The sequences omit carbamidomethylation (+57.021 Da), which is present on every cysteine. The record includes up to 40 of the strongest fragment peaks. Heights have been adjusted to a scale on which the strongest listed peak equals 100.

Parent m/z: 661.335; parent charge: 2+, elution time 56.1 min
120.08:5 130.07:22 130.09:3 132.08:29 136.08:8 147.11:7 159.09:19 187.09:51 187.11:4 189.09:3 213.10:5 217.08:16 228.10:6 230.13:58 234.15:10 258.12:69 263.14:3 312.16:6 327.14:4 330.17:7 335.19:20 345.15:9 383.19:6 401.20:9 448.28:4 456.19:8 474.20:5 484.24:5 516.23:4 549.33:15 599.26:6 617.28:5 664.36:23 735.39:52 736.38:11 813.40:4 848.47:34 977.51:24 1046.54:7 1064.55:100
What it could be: {"AWSEIADTITSK": "confident"}
Chemical formula: C58H92N14O21
Theoretical neutral mass: 1320.6561 Da
Bonds covered: 10 of 11
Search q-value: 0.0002
Organism: Aspergillus oryzae
Measured neutral mass: 1320.655 Da
Order not shown by the fragments: A1-W2
Fragment matches:
| m/z | ion |
|---|---|
| 130.09 | y1-17 |
| 147.11 | y1 |
| 159.09 | imm(W) |
| 189.09 | int TS |
| 217.08 | int SE |
| 230.13 | a2 |
| 234.15 | y2 |
| 258.12 | b2 |
| 312.16 | int SEI-18 |
| 327.14 | b3-18 |
| 330.17 | int SEI |
| 335.19 | y3 |
| 345.15 | b3 |
| 401.20 | int SEIA |
| 448.28 | y4 |
| 456.19 | b4-18 |
| 474.20 | b4 |
| 549.33 | y5 |
| 664.36 | y6 |
| 735.39 | y7 |
| 848.47 | y8 |
| 977.51 | y9 |
| 1046.54 | y10-18 |
| 1064.55 | y10 |

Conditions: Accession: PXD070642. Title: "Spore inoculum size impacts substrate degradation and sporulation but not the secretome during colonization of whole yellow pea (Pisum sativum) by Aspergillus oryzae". The study covers Lathyrus oleraceus and Aspergillus oryzae RIB40. Recorded for this sample: material: aqueous extract of colonized pea; time: 7 days; medium: whole yellow pea (solid-state fermentation). Peptides were produced with trypsin as the protease. Instrument: Orbitrap Exploris 480.